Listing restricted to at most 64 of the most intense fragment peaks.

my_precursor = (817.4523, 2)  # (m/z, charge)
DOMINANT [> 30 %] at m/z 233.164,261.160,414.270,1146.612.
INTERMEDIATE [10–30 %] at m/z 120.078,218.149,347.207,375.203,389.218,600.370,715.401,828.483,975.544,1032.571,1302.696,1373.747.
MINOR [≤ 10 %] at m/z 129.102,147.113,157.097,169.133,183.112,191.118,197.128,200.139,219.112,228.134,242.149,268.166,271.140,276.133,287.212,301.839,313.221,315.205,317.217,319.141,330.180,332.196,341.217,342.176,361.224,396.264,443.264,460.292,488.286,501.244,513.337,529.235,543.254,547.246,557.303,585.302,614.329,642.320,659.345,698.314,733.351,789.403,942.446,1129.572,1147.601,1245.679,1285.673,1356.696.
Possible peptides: {"IFAGVNGFLDSVPVAK": "99%"}
Monoisotopic mass: 1632.8875 Da
Error: +1.5 ppm
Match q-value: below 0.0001
Protein match: ATP synthase subunit alpha (SMACR_05959, A0A8S8ZW40)
Species: Sordaria macrospora
Measured neutral mass: 1632.890 Da
Identified fragments: 147.113: y1; 218.149: y2; 317.217: y3; 414.270: y4; 513.337: y5; 600.370: y6; 715.401: y7; 828.483: y8; 975.544: y9; 1032.571: y10; 1146.612: y11; 1245.679: y12; 1302.696: y13; 1373.747: y14; 261.160: b2; 332.196: b3; 389.218: b4; 488.286: b5; 659.345: b7; 129.102: y1-H2O; 200.139: y2-H2O; 1285.673: y13-NH3; 585.302: b6-NH3; 642.320: b7-NH3; 233.164: a2; 361.224: a4; 460.292: a5; 157.097: int GV; 169.133: int VP-CO; 191.118: int FA-CO; 197.128: int VP; 219.112: int FA; 228.134: int AGV; 268.166: int PVA; 271.140: int GVN; 276.133: int FAG; 319.141: int NGF; 342.176: int AGVN; 375.203: int FAGV

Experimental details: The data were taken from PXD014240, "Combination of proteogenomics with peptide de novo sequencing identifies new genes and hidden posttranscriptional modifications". The sample was taken from Sordaria macrospora. Recorded for this sample: strain: R19027 (wild type); genotype: wild type; genome: PRJNA391581; material: mycelium; time: 7 days; medium: BMM liquid medium; method: trypsin digestion, pH 8. Proteolytic enzyme: trypsin.